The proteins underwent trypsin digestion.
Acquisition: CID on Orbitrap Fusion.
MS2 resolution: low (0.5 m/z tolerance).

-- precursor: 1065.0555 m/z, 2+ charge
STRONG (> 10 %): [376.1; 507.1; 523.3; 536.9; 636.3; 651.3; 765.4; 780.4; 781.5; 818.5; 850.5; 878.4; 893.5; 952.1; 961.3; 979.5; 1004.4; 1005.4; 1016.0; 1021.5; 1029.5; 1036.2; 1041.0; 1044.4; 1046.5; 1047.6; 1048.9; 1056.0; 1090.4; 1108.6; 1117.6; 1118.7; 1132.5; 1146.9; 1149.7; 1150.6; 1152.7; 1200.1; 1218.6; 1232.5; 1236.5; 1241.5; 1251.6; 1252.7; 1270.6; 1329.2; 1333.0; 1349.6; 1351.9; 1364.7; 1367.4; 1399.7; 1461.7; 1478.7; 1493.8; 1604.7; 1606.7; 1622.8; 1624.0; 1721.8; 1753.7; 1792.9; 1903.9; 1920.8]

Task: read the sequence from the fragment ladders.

At charge 2+, a precursor m/z of 1065.0555 gives a neutral mass of 2128.096 Da.

The y-ion series, read from the C-terminus, with a start of 19.018 (water plus a proton):
y1 376.1: +357.1 = K(+229.16)
y2 523.3: +147.2 = F
y3 651.3: +128.0 = Q
y4 780.4: +129.1 = E
y5 893.5: +113.1 = L/I
y6 1021.5: +128.0 = Q
y7 1150.6: +129.1 = E
y8 1251.6: +101.0 = T
y9 1364.7: +113.1 = L/I
y10 1493.8: +129.1 = E
y11 1622.8: +129.0 = E
y12 1721.8: +99.0 = V
y13 1792.9: +71.1 = A
y14 1920.8: +127.9 = Q
Remainder from the last y ion to MH+: 208.3 = a gap consistent with A + H

b series read N-terminus first; origin at a proton (1.007):
b? 507.1: +506.1 = an unassigned stretch
b? 636.3: +129.2 = E
b? 765.4: +129.1 = E
b? 878.4: +113.0 = L/I
b? 979.5: +101.1 = T
b? 1108.6: +129.1 = E
b? 1236.5: +127.9 = Q
b? 1349.6: +113.1 = L/I
b? 1478.7: +129.1 = E
b? 1606.7: +128.0 = Q
b? 1753.7: +147.0 = F
Difference between MH+ less water and the last b ion: 357.4 = K(+229.16)

Putting the steps together: [208.3]QAVEELTEQLEQFK(tmt). This is not a full sequence. L stands for leucine or isoleucine, which have the same mass.

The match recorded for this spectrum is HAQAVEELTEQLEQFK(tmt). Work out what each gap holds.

- HA: calculated 208.096, observed 208.3
Total: 2128.100 Da calculated, 2128.096 Da from the precursor.

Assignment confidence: 0.99
Interpreted peaks:
1622.8	y11
1251.6	y8
1364.7	y9
1349.6	b12
1493.8	y10
780.4	y4
1753.7	b15
1606.7	b14
1021.5	y6
523.3	y2
1478.7	b13
893.5	y5
1792.9	y13
1150.6	y7
1108.6	b10
878.4	b8
1236.5	b11
376.1	y1
507.1	b5
979.5	b9
1090.4	b10-H2O
651.3	y3
765.4	b7
1056.0	parent-H2O++
1721.8	y12
1252.7	y8 13C
636.3	b6
1604.7	y11-H2O
1004.4	y6-NH3
1903.9	y14-NH3
1920.8	y14
1218.6	b11-H2O
952.1	y14-H2O++
781.5	y4 13C
961.3	y14++ or b9-H2O
1461.7	b13-NH3
1005.4	y6-NH3 13C
1132.5	y7-H2O
1624.0	y11 13C